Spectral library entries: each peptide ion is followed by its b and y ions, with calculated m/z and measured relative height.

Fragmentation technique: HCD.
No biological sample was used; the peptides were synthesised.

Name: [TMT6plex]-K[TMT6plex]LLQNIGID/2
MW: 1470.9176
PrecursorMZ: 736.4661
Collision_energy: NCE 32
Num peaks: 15
247.129 3 y2
304.150 2 y3
417.234 2 y4
471.331 19 b4 2+
528.352 91 b5 2+
584.895 52 b6 2+
587.428 5 b1
613.405 100 b7 2+
669.947 28 b8 2+
700.512 3 b2
813.596 5 b3
941.655 4 b4
1055.698 5 b5
1168.782 1 b6
1225.803 2 b7

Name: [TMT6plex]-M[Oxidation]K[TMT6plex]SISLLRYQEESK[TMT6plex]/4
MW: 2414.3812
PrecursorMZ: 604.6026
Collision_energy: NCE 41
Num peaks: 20
376.276 100 y1
377.206 6 b1
411.251 3 b3 2+
463.308 94 y2
467.793 3 b4 2+
511.309 22 b5 2+
532.305 9 y11 3+
567.852 19 b6 2+
584.812 6 y7 2+
592.350 66 y3
641.354 9 y8 2+
680.402 78 y13 3+
697.896 19 y9 2+
721.393 66 y4
741.412 44 y10 2+
797.954 41 y11 2+
841.470 47 y12 2+
849.452 34 y5
1012.515 47 y6
1020.564 84 b13 2+

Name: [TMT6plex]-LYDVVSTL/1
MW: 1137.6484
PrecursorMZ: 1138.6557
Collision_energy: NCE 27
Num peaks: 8
343.254 16 b1
506.318 17 b2
621.345 76 b3
720.413 71 b4
796.409 2 y7
819.481 100 b5
906.513 42 b6
1007.561 23 b7

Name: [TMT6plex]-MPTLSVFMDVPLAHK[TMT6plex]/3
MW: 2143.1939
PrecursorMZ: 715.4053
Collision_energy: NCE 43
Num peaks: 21
257.171 44 y2 2+
292.690 25 y3 2+
349.232 10 y4 2+
361.211 62 b1
376.276 100 y1
397.758 22 y5 2+
447.292 2 y6 2+
458.263 3 b2
513.335 65 y2
559.311 26 b3
584.372 43 y3
672.395 22 b4
697.456 12 y4
759.427 51 b5
794.509 36 y5
858.496 30 b6
893.577 2 y6
1005.564 10 b7
1008.604 2 y7
1136.604 1 b8
1251.631 14 b9

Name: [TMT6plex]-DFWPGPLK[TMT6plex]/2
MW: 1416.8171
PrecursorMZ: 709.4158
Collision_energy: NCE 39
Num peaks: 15
345.197 91 b1
370.747 3 y5 2+
376.276 35 y1
463.787 1 y6 2+
489.360 2 y2
492.266 53 b2
586.413 24 y3
643.434 21 y4
678.345 36 b3
740.487 100 y5
775.398 2 b4
832.419 6 b5
926.566 8 y6
1042.556 2 b7
1073.635 9 y7

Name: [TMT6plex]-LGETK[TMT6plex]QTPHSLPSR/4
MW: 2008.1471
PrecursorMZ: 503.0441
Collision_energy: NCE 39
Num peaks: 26
175.119 25 y1
180.106 2 y3 2+
262.151 3 y2
343.254 7 b1
348.693 19 y6 2+
359.204 42 y3
397.219 12 y7 2+
400.276 8 b2
460.603 2 y10 3+
472.288 27 y4
484.285 18 b9 3+
494.316 100 b5 2+
513.296 12 b10 3+
529.318 21 b3
550.991 2 b11 3+
556.307 3 y13 3+
558.345 75 b6 2+
559.320 93 y5
608.869 85 b7 2+
612.352 8 b13 3+
630.366 4 b4
690.401 2 y10 2+
696.379 24 y6
793.432 29 y7
833.957 4 y13 2+
894.479 3 y8

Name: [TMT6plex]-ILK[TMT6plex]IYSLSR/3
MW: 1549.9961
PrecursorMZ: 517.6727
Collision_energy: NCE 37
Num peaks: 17
175.119 84 y1
262.151 4 y2
343.254 35 b1
375.235 4 y3
407.302 45 b3 2+
456.338 19 b2
462.267 14 y4
463.844 54 b4 2+
545.375 59 b5 2+
548.340 17 y7 2+
588.891 100 b6 2+
604.882 67 y8 2+
625.330 23 y5
645.433 43 b7 2+
688.950 67 b8 2+
738.414 25 y6
1095.672 4 y7

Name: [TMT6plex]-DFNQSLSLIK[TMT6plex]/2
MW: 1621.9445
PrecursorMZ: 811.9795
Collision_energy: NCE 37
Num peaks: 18
345.197 71 b1
376.276 100 y1
489.360 44 y2
492.266 23 b2
602.444 24 y3
606.308 34 b3
689.476 41 y4
734.367 36 b4
802.560 17 y5
821.399 39 b5
889.592 23 y6
934.483 26 b6
1017.651 8 y7
1021.515 37 b7
1131.693 9 y8
1134.599 21 b8
1247.683 15 b9
1278.762 8 y9

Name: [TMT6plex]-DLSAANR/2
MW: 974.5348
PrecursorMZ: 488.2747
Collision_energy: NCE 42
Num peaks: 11
175.119 100 y1
289.162 8 y2
345.197 46 b1
360.199 6 y3
431.236 9 y4
458.281 18 b2
518.268 14 y5
545.313 48 b3
616.350 60 b4
631.352 69 y6
687.387 33 b5

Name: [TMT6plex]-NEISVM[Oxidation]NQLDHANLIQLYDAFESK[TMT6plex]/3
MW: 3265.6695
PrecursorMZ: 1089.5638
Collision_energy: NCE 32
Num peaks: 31
344.213 8 b1
376.276 30 y1
463.308 44 y2
473.256 20 b2
586.340 24 b3
592.350 22 y3
673.372 12 b4
739.419 30 y4
763.877 55 b11 2+
772.440 24 b5
799.396 48 b12 2+
810.456 63 y5
856.417 89 b13 2+
912.959 100 b14 2+
919.476 6 b6
925.483 48 y6
939.502 25 y14 2+
969.501 54 b15 2+
1033.519 63 b7
1088.546 70 y7
1161.577 10 b8
1171.604 9 b18 2+
1201.630 35 y8
1229.118 13 b19 2+
1264.636 8 b20 2+
1274.661 9 b9
1329.689 42 y9
1389.688 17 b10
1442.773 24 y10
1555.857 13 y11
1669.900 12 y12

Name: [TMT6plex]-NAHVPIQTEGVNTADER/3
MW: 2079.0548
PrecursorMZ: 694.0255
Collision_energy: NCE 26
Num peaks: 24
276.658 19 b3 2+
304.162 27 y2
326.192 31 b4 2+
374.719 12 b5 2+
431.261 31 b6 2+
490.226 4 y4
495.290 42 b7 2+
545.814 8 b8 2+
552.309 38 b3
591.273 4 y5
610.335 23 b9 2+
638.846 15 b10 2+
651.378 100 b4
705.316 23 y6
715.350 88 y13 2+
745.402 4 b12 2+
764.884 8 y14 2+
804.385 8 y7
861.406 31 y8
888.958 15 b15 2+
990.449 12 y9
1091.496 23 y10
1219.555 12 y11
1429.692 4 y13

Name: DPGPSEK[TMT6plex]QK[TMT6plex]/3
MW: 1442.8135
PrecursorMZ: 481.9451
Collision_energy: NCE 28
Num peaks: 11
213.087 14 b2
270.108 9 b3
376.276 22 y1
431.300 26 y3 2+
470.750 3 b7 2+
495.821 23 y4 2+
504.334 12 y2
539.337 40 y5 2+
587.863 80 y6 2+
616.374 100 y7 2+
664.901 3 y8 2+

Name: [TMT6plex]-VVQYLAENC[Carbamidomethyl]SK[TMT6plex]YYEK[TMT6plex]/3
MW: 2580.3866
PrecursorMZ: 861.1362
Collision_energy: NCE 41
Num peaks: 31
329.239 100 b1
334.694 1 y3 2+
376.276 39 y1
428.307 54 b2
505.318 20 y2
556.366 72 b3
594.855 3 y5 2+
638.371 3 y6 2+
668.382 23 y3
718.386 4 y7 2+
719.429 37 b4
775.408 4 y8 2+
831.445 19 y4
832.513 20 b5
839.929 2 y9 2+
875.448 6 y10 2+
903.550 10 b6
931.990 2 y11 2+
957.513 1 b12 2+
1013.521 2 y12 2+
1032.593 9 b7
1077.551 1 y13 2+
1103.566 1 b14 2+
1146.636 3 b8
1188.703 2 y5
1306.666 2 b9
1393.698 3 b10
1435.766 2 y7
1549.808 1 y8
1678.851 1 y9
1749.888 1 y10